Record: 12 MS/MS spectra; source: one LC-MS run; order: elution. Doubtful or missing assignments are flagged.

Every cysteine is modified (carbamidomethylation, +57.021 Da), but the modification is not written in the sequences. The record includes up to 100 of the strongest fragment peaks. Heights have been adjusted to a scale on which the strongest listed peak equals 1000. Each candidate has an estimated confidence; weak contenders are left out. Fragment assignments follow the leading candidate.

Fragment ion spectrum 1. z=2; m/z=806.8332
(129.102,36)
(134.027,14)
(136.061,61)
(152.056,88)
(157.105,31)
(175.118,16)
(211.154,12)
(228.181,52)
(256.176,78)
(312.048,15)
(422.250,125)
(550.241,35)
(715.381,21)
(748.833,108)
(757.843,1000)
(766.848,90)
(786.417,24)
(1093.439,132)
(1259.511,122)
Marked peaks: 175.118: y1 +R; 550.241: y5; 1093.439: y10; 256.176: b2 +RV; 1259.511: y12-98; 422.250: b4-98; 228.181: a2; 757.843: prec-98^2
Proposed peptide: RVPS[Phospho]PGMEEAGCSR
Assignment confidence: 90%
Precursor mass error: -1.0 ppm | Share of listed intensity explained: 76%

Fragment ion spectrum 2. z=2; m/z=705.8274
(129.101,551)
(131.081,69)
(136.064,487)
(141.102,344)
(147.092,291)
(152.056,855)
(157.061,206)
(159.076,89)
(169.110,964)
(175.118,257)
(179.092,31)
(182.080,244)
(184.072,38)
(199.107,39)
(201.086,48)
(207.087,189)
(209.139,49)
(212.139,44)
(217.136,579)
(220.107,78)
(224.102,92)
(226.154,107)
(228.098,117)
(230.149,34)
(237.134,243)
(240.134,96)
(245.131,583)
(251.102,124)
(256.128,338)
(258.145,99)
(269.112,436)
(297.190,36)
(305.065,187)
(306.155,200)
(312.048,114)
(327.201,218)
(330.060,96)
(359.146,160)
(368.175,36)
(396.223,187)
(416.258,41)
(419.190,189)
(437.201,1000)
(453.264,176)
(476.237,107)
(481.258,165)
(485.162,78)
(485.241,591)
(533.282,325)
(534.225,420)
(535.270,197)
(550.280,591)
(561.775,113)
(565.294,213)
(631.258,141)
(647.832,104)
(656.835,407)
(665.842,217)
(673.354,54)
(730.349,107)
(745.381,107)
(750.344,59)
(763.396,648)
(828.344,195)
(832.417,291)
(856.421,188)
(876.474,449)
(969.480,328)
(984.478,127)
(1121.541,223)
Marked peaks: 182.080: y1 +Y; 269.112: y2 +S; 437.201: y4 +PA; 565.294: y5 +K; 763.396: y7 +PT; 534.225: y9^2 +HS[Phospho]; 245.131: b2 +IM; 481.258: b4 +VH; 251.102: y2-18; 419.190: y4-18; 745.381: y7-18; 832.417: y8-98; 969.480: y9-98; 485.241: y9-98^2; 550.280: b5-98; 828.344: b7-18; 876.474: b8-98; 217.136: a2; 453.264: a4; 656.835: prec-98^2; 131.081: internal-AS-28; 159.076: internal-AS; 199.107: internal-PT; 209.139: internal-VH-28; 212.139: internal-TK-18; 226.154: internal-KP; 230.149: internal-TK; 237.134: internal-VH; 256.128: internal-PAS; 297.190: internal-KPA; 305.065: internal-HS[Phospho]; 327.201: internal-PTK; 368.175: internal-MVH
Proposed peptide: IMVHS[Phospho]PTKPASY
Assignment confidence: 99%
Precursor mass error: -0.8 ppm | Share of listed intensity explained: 55%

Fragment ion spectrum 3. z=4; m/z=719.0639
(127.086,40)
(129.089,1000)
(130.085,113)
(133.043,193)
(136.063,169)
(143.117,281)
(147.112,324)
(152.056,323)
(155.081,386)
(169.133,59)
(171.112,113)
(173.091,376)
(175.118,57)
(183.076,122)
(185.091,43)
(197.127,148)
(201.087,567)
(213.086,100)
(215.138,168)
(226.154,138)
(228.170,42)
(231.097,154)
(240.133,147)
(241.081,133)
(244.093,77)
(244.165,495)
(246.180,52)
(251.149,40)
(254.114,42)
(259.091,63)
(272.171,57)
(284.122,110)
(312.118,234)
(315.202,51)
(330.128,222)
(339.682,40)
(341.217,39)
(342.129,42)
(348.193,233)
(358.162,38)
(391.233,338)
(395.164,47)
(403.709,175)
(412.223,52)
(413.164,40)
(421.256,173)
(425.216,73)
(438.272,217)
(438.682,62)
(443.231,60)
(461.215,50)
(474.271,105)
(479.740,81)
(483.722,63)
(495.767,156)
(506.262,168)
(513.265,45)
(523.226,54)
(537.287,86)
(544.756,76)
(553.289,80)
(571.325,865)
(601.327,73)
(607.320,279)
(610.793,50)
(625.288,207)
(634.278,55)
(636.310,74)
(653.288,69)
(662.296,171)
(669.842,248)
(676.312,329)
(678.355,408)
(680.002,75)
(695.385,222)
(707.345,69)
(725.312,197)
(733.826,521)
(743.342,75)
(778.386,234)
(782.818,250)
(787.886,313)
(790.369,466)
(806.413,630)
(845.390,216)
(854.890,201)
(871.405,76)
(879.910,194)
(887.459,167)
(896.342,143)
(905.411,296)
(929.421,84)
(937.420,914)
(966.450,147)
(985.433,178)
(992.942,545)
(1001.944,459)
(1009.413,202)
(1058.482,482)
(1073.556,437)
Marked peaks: 147.112: y1 +K; 246.180: y2 +V; 474.271: y4 +PM; 571.325: y5 +P; 544.756: y9^2; 725.312: y12^2 +MDD; 782.818: y13^2 +D; 171.112: b2 +AV; 421.256: b4 +IH; 607.320: b6 +GE; 678.355: b7 +A; 339.682: b7^2; 806.413: b8 +Q; 403.709: b8^2; 966.450: b9 +C; 483.722: b9^2; 130.085: y1-17; 228.170: y2-18; 495.767: y9-98^2; 553.289: y10-98^2; 610.793: y11-98^2; 676.312: y12-98^2; 733.826: y13-98^2; 790.369: y14-98^2; 854.890: y15-98^2; 905.411: y16-98^2; 985.433: y17-98^2; 143.117: a2; 358.162: internal-ELD; 395.164: internal-HGEA; 133.043: imm C(cam)
Proposed peptide: AVIHGEAQCTELDMDDGRHS[Phospho]PPMVK
Assignment confidence: 99%
Precursor mass error: -2.7 ppm | Share of listed intensity explained: 35%

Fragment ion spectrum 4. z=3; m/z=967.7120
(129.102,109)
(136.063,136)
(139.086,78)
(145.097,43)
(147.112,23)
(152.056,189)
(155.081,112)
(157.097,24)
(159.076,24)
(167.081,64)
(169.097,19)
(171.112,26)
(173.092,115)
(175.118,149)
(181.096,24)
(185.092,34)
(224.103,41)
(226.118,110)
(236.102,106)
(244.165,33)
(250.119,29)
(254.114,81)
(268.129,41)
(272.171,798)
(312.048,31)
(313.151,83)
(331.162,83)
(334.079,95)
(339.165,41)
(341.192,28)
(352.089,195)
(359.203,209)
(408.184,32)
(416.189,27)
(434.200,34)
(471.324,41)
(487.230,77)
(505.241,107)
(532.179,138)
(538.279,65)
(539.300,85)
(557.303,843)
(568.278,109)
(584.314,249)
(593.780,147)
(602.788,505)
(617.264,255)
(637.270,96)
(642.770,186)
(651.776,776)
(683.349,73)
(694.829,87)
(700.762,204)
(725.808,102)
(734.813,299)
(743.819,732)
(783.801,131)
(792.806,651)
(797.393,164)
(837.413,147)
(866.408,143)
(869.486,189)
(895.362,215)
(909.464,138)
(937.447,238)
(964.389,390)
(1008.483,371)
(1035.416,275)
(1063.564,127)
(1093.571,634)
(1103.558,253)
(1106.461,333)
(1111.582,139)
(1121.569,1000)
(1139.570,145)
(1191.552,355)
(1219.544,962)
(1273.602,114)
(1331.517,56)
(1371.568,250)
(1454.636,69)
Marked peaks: 175.118: y1 +R; 272.171: y2 +P; 359.203: y3 +S; 557.303: y5 +PT; 895.362: y9; 173.092: b2 +AT; 331.162: b4 +AS; 584.314: b6 +PR; 1106.461: b11; 1219.544: b12 +I; 341.192: y3-18; 683.349: y7-98; 797.393: y9-98; 964.389: y10-98; 1035.416: y11-98; 617.264: y13-98^2; 700.762: y14-18^2; 792.806: y16-98^2; 155.081: b2-18; 226.118: b3-18; 313.151: b4-18; 837.413: b9-98; 1008.483: b11-98; 1121.569: b12-98; 145.097: a2; 1191.552: a12; 157.097: internal-SP-28; 159.076: internal-AS; 167.081: internal-SP-18; 185.092: internal-SP; 334.079: internal-PS[Phospho]S-18; 352.089: internal-PS[Phospho]S
Proposed peptide: ATASPRPS[Phospho]SGNIPS[Phospho]SPTAS[Phospho]GGGS[Phospho]PTSPR
Assignment confidence: 90%
Other possibilities: ATASPRPS[Phospho]SGNIPSSPT[Phospho]AS[Phospho]GGGS[Phospho]PTSPR [5%]
Same sequence; the site is what is uncertain.
Precursor mass error: -1.4 ppm | Share of listed intensity explained: 54%

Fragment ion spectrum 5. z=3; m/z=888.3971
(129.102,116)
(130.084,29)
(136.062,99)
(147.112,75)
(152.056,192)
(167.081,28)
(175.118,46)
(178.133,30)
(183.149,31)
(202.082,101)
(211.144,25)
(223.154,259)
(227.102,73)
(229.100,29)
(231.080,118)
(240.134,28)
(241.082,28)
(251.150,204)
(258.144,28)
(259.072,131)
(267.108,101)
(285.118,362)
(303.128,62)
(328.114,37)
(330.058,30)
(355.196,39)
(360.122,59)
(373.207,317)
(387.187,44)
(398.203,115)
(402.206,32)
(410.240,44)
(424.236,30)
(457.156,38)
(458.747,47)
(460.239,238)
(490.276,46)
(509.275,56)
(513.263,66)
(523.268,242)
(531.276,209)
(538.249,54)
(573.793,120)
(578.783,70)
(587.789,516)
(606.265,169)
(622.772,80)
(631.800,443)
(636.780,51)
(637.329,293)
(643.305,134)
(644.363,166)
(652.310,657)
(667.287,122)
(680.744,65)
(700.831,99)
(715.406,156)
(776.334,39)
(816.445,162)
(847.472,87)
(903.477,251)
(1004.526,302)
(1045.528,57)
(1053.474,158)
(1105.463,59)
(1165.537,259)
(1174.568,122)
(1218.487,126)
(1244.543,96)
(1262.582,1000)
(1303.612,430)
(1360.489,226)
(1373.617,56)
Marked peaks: 147.112: y1 +K; 373.207: y3 +PE; 460.239: y4 +S; 531.276: y5 +A; 644.363: y6 +I; 816.445: y8 +TA; 903.477: y9 +S; 1004.526: y10 +T; 251.150: b2 +HI; 637.329: b5 +KEE; 847.472: b7 +PL; 424.236: b7^2; 636.780: b10^2 +S[Phospho]EE; 129.102: y1-18; 130.084: y1-17; 258.144: y2-18; 355.196: y3-18; 513.263: y5-18; 1373.617: y13-17; 490.276: b4-18; 458.747: b8-98^2; 1045.528: b9-98; 523.268: b9-98^2; 1174.568: b10-98; 587.789: b10-98^2; 1303.612: b11-98; 652.310: b11-98^2; 700.831: b12-98^2; 223.154: a2; 183.149: internal-PL-28; 211.144: internal-PL; 227.102: internal-EP; 387.187: internal-KEE
Proposed peptide: HIKEEPLS[Phospho]EEEPCTSTAIASPEK isolated at M+1
Assignment confidence: 90%
Share of listed intensity explained: 51%

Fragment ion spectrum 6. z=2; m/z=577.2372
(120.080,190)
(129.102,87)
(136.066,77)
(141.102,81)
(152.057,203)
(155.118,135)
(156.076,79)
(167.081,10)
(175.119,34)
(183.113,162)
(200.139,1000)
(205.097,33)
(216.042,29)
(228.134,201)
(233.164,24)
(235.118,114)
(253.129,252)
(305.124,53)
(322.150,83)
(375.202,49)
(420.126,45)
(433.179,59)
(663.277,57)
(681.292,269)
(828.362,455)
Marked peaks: 156.076: y1 +H; 253.129: y2 +P; 420.126: y3 +S[Phospho]; 228.134: b2 +NI; 375.202: b3 +F; 235.118: y2-18; 322.150: y3-98; 681.292: y7-98; 828.362: y8-98; 200.139: a2; 205.097: internal-FG; 120.080: imm F
Proposed peptide: NIFGSSQS[Phospho]PH
Assignment confidence: 98%
Precursor mass error: -0.2 ppm | Share of listed intensity explained: 73%

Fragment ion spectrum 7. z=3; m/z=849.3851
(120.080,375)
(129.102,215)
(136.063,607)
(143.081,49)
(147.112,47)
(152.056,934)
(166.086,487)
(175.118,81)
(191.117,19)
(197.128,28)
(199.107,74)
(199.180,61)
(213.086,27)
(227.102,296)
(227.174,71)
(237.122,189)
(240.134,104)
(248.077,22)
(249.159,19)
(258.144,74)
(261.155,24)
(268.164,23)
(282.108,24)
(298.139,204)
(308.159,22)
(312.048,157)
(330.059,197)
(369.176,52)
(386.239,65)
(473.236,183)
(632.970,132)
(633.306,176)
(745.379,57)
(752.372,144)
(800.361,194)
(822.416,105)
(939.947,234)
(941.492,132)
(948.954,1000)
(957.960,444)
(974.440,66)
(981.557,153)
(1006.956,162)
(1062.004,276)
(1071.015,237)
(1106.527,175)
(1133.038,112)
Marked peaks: 166.086: y1 +F; 237.122: y2 +A; 308.159: y3 +A; 258.144: b2 +KE; 386.239: b3 +K; 941.492: b8; 745.379: b13^2; 822.416: b15^2 +GP; 1006.956: b18^2 +SS[Phospho]D; 240.134: b2-18; 957.960: b18-98^2; 1071.015: b20-98^2; 1106.527: b21-98^2; 298.139: internal-PEA; 369.176: internal-PEAA; 120.080: imm F
Proposed peptide: KEKPELSEPSHLNGPSS[Phospho]DPEAAF
Assignment confidence: 50%
Other possibilities: KEKPELSEPSHLNGPS[Phospho]SDPEAAF [40%]
Same sequence; the site is what is uncertain.

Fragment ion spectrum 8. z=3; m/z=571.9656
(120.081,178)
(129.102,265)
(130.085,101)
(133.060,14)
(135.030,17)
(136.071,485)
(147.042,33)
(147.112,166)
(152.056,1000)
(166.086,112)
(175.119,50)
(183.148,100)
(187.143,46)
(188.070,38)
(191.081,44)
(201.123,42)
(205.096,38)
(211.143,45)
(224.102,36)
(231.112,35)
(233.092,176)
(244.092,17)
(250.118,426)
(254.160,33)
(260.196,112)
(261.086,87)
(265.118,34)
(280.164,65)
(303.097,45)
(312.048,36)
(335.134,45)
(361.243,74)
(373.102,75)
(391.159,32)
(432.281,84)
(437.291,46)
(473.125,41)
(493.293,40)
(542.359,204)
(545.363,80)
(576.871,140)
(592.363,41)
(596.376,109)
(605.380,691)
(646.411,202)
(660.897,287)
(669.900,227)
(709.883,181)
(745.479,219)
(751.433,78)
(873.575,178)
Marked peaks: 147.112: y1 +K; 260.196: y2 +L; 361.243: y3 +T; 432.281: y4 +A; 545.363: y5 +L; 646.411: y6 +T; 745.479: y7 +V; 873.575: y8 +K; 437.291: y8^2; 542.359: y10^2 +PI; 129.102: y1-18; 130.085: y1-17; 576.871: y11-98^2; 605.380: y12-98^2; 669.900: y13-98^2; 709.883: y13-18^2; 751.433: y14-98^2; 261.086: b2-17; 250.118: a2; 183.148: internal-PI-28; 201.123: internal-VT; 211.143: internal-PI
Proposed peptide: NYEGS[Phospho]PIKVTLATLK
Assignment confidence: 99%
Precursor mass error: -0.0 ppm | Share of listed intensity explained: 54%

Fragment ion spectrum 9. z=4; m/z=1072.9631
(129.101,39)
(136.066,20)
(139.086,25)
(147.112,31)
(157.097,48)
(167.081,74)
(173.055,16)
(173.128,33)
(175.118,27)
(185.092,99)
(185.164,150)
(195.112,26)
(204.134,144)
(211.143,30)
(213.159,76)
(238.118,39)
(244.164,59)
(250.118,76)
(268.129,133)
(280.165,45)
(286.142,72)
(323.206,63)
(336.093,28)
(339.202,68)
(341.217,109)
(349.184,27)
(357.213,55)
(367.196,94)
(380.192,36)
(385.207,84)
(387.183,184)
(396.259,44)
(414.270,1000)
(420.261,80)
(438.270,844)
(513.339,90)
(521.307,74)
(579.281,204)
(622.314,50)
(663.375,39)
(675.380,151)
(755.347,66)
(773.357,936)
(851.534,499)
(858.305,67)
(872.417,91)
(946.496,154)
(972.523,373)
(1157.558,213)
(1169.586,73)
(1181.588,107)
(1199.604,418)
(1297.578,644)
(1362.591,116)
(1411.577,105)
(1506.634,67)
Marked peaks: 147.112: y1 +K; 244.164: y2 +P; 341.217: y3 +P; 438.270: y4 +P; 773.357: y7 +PGT[Phospho]; 387.183: y7^2; 872.417: y8 +V; 1157.558: y11 +PST; 579.281: y11^2; 213.159: b2 +VL; 129.101: y1-18; 323.206: y3-18; 420.261: y4-18; 521.307: y5-98; 675.380: y7-98; 755.347: y7-18; 185.164: a2; 336.093: internal-PGT[Phospho]; 380.192: internal-PGPQ; 385.207: internal-PSTV
Proposed peptide: VLPS[Phospho]ISLS[Phospho]PGPQPPKS[Phospho]PGPHSEEEDEAEPSTVPGT[Phospho]PPPK
Assignment confidence: 15%
Other possibilities: VLPSIS[Phospho]LS[Phospho]PGPQPPKS[Phospho]PGPHSEEEDEAEPSTVPGT[Phospho]PPPK [15%]; VLPSISLS[Phospho]PGPQPPKS[Phospho]PGPHS[Phospho]EEEDEAEPSTVPGT[Phospho]PPPK [5%]
Same sequence; the site is what is uncertain.

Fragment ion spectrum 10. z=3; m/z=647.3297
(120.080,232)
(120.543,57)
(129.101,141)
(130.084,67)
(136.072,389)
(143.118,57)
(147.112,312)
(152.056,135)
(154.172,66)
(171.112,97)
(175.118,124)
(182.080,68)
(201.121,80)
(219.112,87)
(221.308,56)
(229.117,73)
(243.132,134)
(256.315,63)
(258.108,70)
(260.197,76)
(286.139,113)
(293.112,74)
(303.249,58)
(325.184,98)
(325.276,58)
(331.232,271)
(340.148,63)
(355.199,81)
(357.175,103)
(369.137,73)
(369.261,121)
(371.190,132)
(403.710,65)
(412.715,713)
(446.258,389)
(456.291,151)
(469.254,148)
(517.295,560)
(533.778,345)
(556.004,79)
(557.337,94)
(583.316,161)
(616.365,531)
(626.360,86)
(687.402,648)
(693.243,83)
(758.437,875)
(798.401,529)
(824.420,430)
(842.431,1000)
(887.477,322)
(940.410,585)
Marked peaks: 147.112: y1 +K; 260.197: y2 +L; 331.232: y3 +A; 446.258: y4 +D; 517.295: y5 +A; 616.365: y6 +V; 687.402: y7 +A; 758.437: y8 +A; 887.477: y9 +E; 369.261: b3 +RVL; 456.291: b4 +S; 557.337: b5 +T; 940.410: b8 +S[Phospho]TD; 129.101: y1-18; 130.084: y1-17; 120.080: b2-17^2; 626.360: b6-98; 842.431: b8-98; 143.118: internal-AV-28; 171.112: internal-AV; 201.121: internal-LS; 229.117: internal-DL; 243.132: internal-LE; 258.108: internal-ADA; 286.139: internal-VAD; 357.175: internal-AVAD; 371.190: internal-EAAV
Proposed peptide: RVLSTS[Phospho]TDLEAAVADALK
Assignment confidence: 80%
Other possibilities: RVLSTST[Phospho]DLEAAVADALK [10%]; RVLST[Phospho]STDLEAAVADALK [5%]
Same sequence; the site is what is uncertain.

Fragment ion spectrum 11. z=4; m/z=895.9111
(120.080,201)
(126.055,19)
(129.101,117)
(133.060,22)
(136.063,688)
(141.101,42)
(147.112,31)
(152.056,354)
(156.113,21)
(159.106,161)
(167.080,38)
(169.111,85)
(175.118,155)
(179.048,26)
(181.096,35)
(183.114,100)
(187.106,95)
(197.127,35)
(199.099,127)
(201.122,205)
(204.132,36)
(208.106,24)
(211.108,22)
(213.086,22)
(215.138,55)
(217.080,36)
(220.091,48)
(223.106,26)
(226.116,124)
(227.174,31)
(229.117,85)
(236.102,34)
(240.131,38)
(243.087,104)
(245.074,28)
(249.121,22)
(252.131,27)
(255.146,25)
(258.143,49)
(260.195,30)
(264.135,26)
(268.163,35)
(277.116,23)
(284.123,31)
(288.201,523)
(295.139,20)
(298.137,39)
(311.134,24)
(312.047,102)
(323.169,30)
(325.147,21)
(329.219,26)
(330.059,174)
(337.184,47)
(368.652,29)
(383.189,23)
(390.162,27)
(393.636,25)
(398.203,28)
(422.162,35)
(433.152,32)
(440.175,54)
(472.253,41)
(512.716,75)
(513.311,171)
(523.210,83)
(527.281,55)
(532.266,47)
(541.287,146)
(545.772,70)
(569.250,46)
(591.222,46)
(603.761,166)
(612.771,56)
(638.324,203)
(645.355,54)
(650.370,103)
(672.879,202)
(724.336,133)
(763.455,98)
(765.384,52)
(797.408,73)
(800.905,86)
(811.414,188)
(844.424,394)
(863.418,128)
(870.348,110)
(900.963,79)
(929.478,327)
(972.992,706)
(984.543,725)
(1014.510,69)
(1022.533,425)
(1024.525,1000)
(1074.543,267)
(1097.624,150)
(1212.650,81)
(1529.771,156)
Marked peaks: 175.118: y1 +R; 288.201: y2 +L; 532.266: y4 +ED; 645.355: y5 +I; 984.543: y8 +PNK; 1097.624: y9 +I; 1212.650: y10 +D; 1529.771: y13 +TSE; 765.384: y13^2; 800.905: y14^2 +A; 844.424: y15^2 +S; 900.963: y16^2 +I; 929.478: y17^2 +G; 972.992: y18^2 +S; 1022.533: y19^2 +V; 229.117: b2 +EV; 368.652: b6^2; 211.108: b2-18; 298.137: b3-98; 638.324: b6-98; 201.122: a2; 240.131: internal-SGI-18; 258.143: internal-SGI; 268.163: internal-PGL; 433.152: internal-TSED
Proposed peptide: EVS[Phospho]SRPST[Phospho]PGLS[Phospho]VVSGISATSEDIPNKIEDLR
Assignment confidence: 20%
Other possibilities: EVSS[Phospho]RPST[Phospho]PGLS[Phospho]VVSGISATSEDIPNKIEDLR [15%]; EVS[Phospho]SRPS[Phospho]T[Phospho]PGLSVVSGISATSEDIPNKIEDLR [15%]; EVSS[Phospho]RPS[Phospho]T[Phospho]PGLSVVSGISATSEDIPNKIEDLR [10%]
Same sequence; the site is what is uncertain.

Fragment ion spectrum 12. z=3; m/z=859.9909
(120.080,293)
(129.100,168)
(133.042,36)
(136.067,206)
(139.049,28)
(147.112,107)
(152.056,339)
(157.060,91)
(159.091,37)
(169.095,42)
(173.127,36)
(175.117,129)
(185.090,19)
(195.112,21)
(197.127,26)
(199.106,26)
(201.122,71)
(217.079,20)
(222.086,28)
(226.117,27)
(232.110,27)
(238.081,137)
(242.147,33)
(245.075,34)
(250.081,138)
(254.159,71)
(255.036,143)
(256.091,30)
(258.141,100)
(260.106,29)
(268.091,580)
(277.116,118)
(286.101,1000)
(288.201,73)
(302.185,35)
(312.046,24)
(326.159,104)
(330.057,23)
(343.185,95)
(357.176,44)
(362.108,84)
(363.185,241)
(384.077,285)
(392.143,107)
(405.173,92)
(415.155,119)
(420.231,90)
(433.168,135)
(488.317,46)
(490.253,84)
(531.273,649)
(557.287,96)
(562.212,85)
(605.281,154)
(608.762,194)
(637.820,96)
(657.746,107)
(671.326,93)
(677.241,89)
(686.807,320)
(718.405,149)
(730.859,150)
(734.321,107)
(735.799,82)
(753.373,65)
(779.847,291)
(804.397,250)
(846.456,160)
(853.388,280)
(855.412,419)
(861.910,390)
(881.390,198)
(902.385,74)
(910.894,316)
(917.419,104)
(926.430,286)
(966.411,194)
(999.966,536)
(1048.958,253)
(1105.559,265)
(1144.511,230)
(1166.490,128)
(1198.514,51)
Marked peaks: 147.112: y1 +K; 363.185: y3 +SE; 531.273: y5 +PA; 657.746: y12^2; 735.799: y13^2 +R; 255.036: b2 +SS[Phospho]; 384.077: b3 +E; 129.100: y1-18; 258.141: y2-18; 671.326: y7-98; 855.412: y9-98; 608.762: y12-98^2; 686.807: y13-98^2; 779.847: y14-98^2; 853.388: y15-98^2; 910.894: y16-98^2; 1048.958: y18-98^2; 157.060: b2-98; 286.101: b3-98; 433.168: b4-98; 562.212: b5-98; 677.241: b6-98; 1166.490: b9-98; 169.095: internal-PA; 185.090: internal-PS; 195.112: internal-PP; 217.079: internal-SE; 245.075: internal-ED; 254.159: internal-RP; 277.116: internal-EF; 343.185: internal-WR; 362.108: internal-PPS[Phospho]; 392.143: internal-FED; 490.253: internal-FWR; 605.281: internal-DFWR; 120.080: imm F; 159.091: imm W
Proposed peptide: SS[Phospho]EFEDFWRPPS[Phospho]PSAS[Phospho]PASEK
Assignment confidence: 50%
Other possibilities: S[Phospho]SEFEDFWRPPS[Phospho]PSAS[Phospho]PASEK [40%]
Same sequence; the site is what is uncertain.

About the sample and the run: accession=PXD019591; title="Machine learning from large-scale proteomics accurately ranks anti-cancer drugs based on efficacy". Species: Homo sapiens. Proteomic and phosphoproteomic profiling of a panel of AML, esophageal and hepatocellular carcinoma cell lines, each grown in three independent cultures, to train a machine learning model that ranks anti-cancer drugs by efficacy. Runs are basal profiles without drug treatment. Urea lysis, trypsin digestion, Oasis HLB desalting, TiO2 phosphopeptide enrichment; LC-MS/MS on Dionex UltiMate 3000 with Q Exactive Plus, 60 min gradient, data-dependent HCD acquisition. Recorded for this sample: material: cancer cell line. Cleavage enzyme: trypsin. Data were collected on Q Exactive Plus.